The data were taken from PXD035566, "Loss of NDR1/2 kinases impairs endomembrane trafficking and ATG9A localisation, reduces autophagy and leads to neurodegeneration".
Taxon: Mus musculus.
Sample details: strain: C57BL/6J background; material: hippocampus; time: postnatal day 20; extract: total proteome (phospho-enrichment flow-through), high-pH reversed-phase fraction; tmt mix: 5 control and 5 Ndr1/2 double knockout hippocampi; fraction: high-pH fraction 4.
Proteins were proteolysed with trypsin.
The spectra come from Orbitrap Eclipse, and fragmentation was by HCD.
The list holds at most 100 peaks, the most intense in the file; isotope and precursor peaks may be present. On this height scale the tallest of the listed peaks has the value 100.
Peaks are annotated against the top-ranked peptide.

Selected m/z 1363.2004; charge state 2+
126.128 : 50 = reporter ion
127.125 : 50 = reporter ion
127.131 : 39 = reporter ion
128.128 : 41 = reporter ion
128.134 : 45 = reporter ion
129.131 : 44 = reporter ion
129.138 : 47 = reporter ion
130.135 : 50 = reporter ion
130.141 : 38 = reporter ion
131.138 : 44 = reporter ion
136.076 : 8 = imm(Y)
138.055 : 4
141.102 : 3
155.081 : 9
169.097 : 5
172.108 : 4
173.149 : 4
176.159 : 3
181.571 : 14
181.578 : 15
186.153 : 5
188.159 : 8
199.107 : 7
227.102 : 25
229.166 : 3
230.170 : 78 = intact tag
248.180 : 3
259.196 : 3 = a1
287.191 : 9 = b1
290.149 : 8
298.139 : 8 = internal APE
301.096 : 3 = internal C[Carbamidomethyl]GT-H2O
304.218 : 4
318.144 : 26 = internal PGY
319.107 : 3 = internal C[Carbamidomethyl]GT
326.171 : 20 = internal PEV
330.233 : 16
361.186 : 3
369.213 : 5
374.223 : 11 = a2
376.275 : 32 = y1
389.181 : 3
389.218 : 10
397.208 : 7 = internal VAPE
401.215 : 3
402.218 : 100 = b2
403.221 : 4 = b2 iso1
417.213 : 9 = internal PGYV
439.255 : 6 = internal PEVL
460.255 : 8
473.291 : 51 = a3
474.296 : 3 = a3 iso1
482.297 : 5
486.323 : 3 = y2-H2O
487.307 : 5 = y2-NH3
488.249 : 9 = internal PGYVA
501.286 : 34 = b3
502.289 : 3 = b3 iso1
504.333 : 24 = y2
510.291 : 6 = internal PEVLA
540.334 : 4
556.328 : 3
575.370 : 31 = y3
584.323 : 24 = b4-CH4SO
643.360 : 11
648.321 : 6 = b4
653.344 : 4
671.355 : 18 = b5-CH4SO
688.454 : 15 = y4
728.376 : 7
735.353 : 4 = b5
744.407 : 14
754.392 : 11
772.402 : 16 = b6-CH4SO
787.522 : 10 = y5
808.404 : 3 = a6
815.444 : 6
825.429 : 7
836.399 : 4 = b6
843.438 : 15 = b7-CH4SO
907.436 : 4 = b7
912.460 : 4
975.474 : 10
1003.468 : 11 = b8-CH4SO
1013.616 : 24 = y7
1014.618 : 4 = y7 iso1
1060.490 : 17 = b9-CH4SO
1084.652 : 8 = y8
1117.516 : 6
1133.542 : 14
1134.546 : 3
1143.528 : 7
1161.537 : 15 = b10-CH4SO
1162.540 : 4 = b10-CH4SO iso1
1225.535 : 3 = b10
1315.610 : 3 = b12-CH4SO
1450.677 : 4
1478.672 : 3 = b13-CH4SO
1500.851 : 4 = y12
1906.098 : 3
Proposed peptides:
* [TMT6plex]-GDVM[Oxidation]STAC[Carbamidomethyl]GTPGYVAPEVLAQK[TMT6plex] (very high, 99%)
Theoretical neutral mass: 2724.3868 Da
Share of listed intensity explained: 80%
Cleavages seen: 15 of 21
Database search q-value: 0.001
Source protein: Calcium/calmodulin-dependent protein kinase type 1D (Camk1d, Q8BW96)
Precursor neutral mass: 2724.386 Da